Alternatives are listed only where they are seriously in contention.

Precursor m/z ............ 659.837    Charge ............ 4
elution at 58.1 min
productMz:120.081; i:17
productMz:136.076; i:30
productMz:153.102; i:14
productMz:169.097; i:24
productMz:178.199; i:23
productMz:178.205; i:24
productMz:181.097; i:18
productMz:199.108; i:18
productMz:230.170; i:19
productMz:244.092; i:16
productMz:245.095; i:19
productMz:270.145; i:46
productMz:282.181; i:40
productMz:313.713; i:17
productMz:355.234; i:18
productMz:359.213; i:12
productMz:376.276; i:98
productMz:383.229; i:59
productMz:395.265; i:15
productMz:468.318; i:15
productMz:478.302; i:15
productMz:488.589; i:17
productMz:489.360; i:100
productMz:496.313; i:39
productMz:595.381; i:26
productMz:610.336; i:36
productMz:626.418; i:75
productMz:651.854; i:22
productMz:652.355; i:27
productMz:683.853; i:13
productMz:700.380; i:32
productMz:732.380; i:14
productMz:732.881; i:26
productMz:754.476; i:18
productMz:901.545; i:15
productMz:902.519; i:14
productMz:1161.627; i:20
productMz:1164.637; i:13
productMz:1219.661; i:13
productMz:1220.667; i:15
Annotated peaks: 376.276 [y1], 489.360 [y2], 626.418 [y3], 313.713 [y3²⁺], 754.476 [y4], 901.545 [y5], 1219.661 [y9], 610.336 [y9²⁺], 683.853 [y10²⁺], 732.380 [y11²⁺], 488.589 [y11³⁺], 199.108 [b2], 270.145 [b3], 383.229 [b4], 496.313 [b5], 595.381 [b6], 651.854 [y10-CH4SO²⁺], 700.380 [y11-CH4SO²⁺], 181.097 [b2-H2O], 478.302 [b5-H2O], 355.234 [a4], 468.318 [a5], 169.097 [int. PA], 244.092 [int. DQ], 245.095 [int. PM[Oxidation]], 282.181 [int. PAL], 395.265 [int. PALI], 120.081 [immonium F], 136.076 [immonium Y], 230.170 [cleaved tag], 652.355 [y10-CH4SO²⁺ M+1], 1220.667 [y9 M+1]
Proposed peptide: TPALIVYGDQDPM[Oxidation]GSSSFQHLK[TMT6plex], confident, 98%
Calculated mass: 2635.3155 Da
Intensity explained: 87%
Bonds covered: 13 of 21
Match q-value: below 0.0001
Protein match: Putative protein-lysine deacylase ABHD14B (Abhd14b, Q8VCR7)
Neutral mass: 2635.319 Da
Residues whose order the peaks leave open: T1-P2, Y7-D11, G14-S17

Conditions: The biological material was derived from Mus musculus. Experimental condition: run type: fraction series; material: liver; genotype: Hlcs floxed; time: 24 h fasted; tmt mix: eGFP-injected control and iCre-injected Hlcs liver knockout; fraction: 14. Proteolytic enzyme: trypsin. Instrument: Orbitrap Fusion Lumos; fragmentation: HCD.